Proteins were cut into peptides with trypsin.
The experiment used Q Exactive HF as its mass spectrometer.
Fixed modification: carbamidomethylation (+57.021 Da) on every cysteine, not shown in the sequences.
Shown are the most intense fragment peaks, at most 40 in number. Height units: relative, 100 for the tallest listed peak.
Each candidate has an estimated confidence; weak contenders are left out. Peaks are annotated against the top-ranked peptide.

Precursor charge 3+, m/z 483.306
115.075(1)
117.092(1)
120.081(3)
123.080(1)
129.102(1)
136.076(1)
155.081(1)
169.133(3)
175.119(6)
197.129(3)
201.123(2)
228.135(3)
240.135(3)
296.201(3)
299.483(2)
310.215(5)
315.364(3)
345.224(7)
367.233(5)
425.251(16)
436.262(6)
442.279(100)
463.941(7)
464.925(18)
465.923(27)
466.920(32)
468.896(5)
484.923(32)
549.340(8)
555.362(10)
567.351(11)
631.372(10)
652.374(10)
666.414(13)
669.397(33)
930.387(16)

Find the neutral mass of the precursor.
The m/z less the proton mass (1.00728), all multiplied by 3, is 1446.896 Da.

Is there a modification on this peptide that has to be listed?
No reportable modification.

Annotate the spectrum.
y1	175.119
y3	345.224
y4	442.279
y5	555.362
y6	669.397
b2	197.129
b3	296.201
b7	666.414
y4-NH3	425.251
y6-NH3	652.374
a2	169.133
PG internal	155.081
SL internal	201.123
LN internal	228.135
PVL internal	310.215
PVLG internal	367.233
PVLGSL internal	567.351

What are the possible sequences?
VPVLGSLLNLPGIR 0.99